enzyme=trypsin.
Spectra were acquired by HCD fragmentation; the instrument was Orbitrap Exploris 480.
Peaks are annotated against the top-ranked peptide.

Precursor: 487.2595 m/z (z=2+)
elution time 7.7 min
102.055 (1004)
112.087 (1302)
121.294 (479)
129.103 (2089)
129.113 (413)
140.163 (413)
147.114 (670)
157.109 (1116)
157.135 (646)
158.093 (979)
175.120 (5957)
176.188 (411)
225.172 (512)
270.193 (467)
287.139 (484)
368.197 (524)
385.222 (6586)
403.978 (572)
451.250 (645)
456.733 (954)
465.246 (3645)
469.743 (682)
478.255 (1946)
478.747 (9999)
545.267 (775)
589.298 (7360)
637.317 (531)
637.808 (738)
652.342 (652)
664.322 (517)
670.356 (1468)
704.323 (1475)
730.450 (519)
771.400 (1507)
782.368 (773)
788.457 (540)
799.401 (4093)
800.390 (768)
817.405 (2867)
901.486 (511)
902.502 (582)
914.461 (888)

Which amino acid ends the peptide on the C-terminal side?
The residue is arginine (R).

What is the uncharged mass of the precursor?
It comes to 972.504 Da, via (m/z − 1.00728) × 2.

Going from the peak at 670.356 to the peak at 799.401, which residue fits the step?
For a gap of 129.045, the match is glutamate (E), with residue mass 129.043.

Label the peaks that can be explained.
102.06 imm. E | 112.09 imm. R-17 | 129.11 a1 | 157.11 y1-18 | 158.09 y1-17 | 175.12 y1 | 270.19 b2 | 287.14 y2-17 | 368.20 b3-17 | 385.22 b3 | 478.26 precursor-18(2+) | 478.75 precursor-17(2+) | 589.30 y5 | 652.34 b6-18 | 670.36 b6 | 704.32 y6 | 771.40 a7 | 782.37 b7-17 | 799.40 b7 | 800.39 y7-17 | 817.41 y7

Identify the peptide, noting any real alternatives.
RLDTPSER (almost certain)

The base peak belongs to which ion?
For m/z 478.747, the assignment is precursor-17(2+): the whole peptide after loss of ammonia.